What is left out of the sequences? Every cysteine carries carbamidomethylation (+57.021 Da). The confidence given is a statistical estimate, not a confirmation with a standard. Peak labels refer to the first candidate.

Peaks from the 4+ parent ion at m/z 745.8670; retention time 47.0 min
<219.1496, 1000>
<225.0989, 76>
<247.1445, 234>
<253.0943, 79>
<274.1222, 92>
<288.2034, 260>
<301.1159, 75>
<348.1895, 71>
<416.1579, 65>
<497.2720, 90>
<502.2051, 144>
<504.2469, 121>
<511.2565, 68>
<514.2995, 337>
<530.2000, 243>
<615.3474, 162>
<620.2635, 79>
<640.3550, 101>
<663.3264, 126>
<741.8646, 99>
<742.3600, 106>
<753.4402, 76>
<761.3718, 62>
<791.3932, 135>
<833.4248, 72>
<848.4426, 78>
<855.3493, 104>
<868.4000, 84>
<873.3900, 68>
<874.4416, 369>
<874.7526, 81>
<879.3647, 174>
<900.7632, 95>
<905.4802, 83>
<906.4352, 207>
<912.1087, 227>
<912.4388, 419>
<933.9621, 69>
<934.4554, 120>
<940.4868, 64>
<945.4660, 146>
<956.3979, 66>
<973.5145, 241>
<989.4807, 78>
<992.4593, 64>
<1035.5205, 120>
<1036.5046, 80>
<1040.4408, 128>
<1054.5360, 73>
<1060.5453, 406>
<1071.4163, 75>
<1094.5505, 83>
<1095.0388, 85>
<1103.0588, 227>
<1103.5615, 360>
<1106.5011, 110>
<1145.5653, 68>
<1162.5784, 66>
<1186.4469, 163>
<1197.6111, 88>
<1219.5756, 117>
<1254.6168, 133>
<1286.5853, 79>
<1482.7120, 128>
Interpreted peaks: [(288.2034, "y2"), (514.2995, "y4"), (615.3474, "y5"), (874.4416, "y7"), (973.5145, "y8"), (1060.5453, "y9"), (1197.6111, "y10"), (1254.6168, "y11"), (1482.7120, "y13"), (741.8646, "y13++"), (791.3932, "y14++"), (933.9621, "y17++"), (1054.5360, "y19++"), (1103.0588, "y20++"), (912.1087, "y24+++"), (247.1445, "b2"), (873.3900, "b7"), (1286.5853, "b11"), (497.2720, "y4-NH3"), (989.4807, "y18-NH3++"), (1094.5505, "y20-NH3++"), (1162.5784, "y21-H2O++"), (219.1496, "a2"), (225.0989, "internal HS"), (253.0943, "internal DH"), (301.1159, "internal QGD"), (416.1579, "internal YDH"), (530.2000, "internal NYDH"), (742.3600, "y13++ isotope"), (912.4388, "y24+++ isotope"), (934.4554, "y17++ isotope"), (1103.5615, "y20++ isotope")]
Sequence: FVNYDHPIQGDIVNNGHSVQMTPELR
Match probability: 0.99
Theoretical neutral mass: 2979.4297 Da
Precursor mass error: +3.1 ppm
Cleavages seen: 15 of 25

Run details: Enzyme: trypsin. Tandem mass spectra were obtained by HCD.